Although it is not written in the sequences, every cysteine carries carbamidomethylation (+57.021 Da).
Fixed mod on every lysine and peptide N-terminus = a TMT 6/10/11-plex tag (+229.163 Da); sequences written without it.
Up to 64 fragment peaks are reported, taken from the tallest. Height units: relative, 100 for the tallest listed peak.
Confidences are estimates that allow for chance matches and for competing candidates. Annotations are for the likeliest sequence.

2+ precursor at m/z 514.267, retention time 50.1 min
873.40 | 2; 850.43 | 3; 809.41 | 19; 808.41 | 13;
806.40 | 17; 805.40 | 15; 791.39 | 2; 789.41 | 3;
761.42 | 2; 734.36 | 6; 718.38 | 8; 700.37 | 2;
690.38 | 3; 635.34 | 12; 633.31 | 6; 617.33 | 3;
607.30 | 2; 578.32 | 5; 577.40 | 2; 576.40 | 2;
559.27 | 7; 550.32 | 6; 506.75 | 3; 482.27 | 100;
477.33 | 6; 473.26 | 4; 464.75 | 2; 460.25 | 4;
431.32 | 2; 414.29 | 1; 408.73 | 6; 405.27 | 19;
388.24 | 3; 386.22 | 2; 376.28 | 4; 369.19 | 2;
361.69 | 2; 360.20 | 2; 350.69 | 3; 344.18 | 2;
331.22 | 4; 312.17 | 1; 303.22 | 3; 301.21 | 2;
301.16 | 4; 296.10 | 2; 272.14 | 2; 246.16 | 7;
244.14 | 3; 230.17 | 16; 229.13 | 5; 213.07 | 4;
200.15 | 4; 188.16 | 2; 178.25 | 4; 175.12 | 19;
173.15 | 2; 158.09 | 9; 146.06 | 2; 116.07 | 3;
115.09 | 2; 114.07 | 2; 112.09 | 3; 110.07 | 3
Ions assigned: 175.12: y1+ +R; 246.16: y2+ +A; 331.22: b1+ +T; 388.24: b2+ +G; 578.32: b3+ +W(+3.99); 635.34: b4+ +G; 158.09: y1-NH3+; 229.13: y2-NH3+; 386.22: y4-CH4SO+; 633.31: y6-CH4SO+; 617.33: b4-H2O+; 718.38: b5-CH4SO+; 789.41: b6-CH4SO+; 303.22: a1+; 550.32: a3+; 482.27: parent-CH4SO++; 112.09: Imm-R-NH3; 230.17: cleaved tag
Candidates:
1. TGW(+3.99)GM(+15.99)AR - fairly confident, 90%
PTMs: oxidation to kynurenine on W3 and oxidation on M5
Formula: C40[13C]4H71N12[15N]O13S
Calculated mass: 1026.5120 Da
Matched intensity: 51%
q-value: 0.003
Organism: Desulfitobacterium hafniense
Measured neutral mass: 1026.519 Da
Order not fixed by the main ion series: none

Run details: Sample from Desulfitobacterium hafniense DCB-2. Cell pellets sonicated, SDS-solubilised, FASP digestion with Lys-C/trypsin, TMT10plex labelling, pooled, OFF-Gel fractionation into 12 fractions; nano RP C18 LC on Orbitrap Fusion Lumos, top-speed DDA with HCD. Recorded for this sample: strain: DCB-2; material: cells; extract: OFF-Gel peptide fraction; fraction: 07. Digestion was done with trypsin. Note that the data were acquired on Orbitrap Fusion Lumos with HCD fragmentation.